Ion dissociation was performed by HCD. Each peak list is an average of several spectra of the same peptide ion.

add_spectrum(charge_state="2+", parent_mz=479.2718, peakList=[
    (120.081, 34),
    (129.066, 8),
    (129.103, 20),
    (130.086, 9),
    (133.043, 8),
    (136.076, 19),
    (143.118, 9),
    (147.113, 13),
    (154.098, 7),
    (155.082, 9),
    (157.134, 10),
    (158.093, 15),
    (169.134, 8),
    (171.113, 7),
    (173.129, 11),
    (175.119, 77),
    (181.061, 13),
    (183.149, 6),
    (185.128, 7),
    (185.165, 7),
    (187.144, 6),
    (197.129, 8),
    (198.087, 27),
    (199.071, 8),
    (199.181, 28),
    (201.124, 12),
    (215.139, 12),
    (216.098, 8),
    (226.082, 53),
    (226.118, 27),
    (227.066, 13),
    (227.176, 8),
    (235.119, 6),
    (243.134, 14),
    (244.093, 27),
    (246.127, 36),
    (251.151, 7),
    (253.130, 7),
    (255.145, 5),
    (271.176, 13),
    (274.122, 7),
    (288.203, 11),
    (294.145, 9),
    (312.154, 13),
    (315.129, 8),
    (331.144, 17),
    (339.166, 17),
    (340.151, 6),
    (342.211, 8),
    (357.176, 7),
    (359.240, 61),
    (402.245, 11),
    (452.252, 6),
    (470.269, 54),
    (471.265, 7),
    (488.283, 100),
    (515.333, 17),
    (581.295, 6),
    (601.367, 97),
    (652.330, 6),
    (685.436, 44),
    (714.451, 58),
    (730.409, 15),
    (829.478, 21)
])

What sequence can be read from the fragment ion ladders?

The precursor m/z of 479.2718 at charge 2+ translates to a neutral mass of 956.529 Da.

y-ion ladder, read starting at the C-terminus, from H2O plus a proton (19.018):
y1 175.119: +156.101 = R
y2 288.203: +113.084 = L/I
y3 359.240: +71.037 = A
y4 488.283: +129.043 = E
y5 601.367: +113.084 = L/I
y6 714.451: +113.084 = L/I
y7 829.478: +115.027 = D
From the end of the y ladder to the whole peptide (MH+): 128.06 = Q

b ions, from the N-terminus, starting at a proton (1.007):
b2 244.093: +243.086 = tentatively D + Q, or E + N, or G + W, order unknown
b3 357.176: +113.083 = L/I

The peptide that matches is QDILEAIR, with a calculated mass of 956.529 Da. The masses do not tell L from I, so that choice is not read from the ladders.

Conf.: 99%
Peaks accounted for:
m/z 175.12: y1
m/z 288.20: y2
m/z 359.24: y3
m/z 488.28: y4
m/z 601.37: y5
m/z 714.45: y6
m/z 829.48: y7
m/z 244.09: b2
m/z 357.18: b3
m/z 158.09: y1-17
m/z 271.18: y2-17
m/z 342.21: y3-17
m/z 470.27: y4-18
m/z 226.08: b2-18
m/z 227.07: b2-17
m/z 339.17: b3-18
m/z 340.15: b3-17
m/z 452.25: b4-18
m/z 581.30: b5-18
m/z 652.33: b6-18
m/z 216.10: a2
m/z 157.13: int. AI-28
m/z 185.13: int. AI
m/z 199.18: int. IL-28
m/z 215.14: int. LE-28
m/z 227.18: int. IL
m/z 243.13: int. LE
m/z 471.27: y4-18 iso1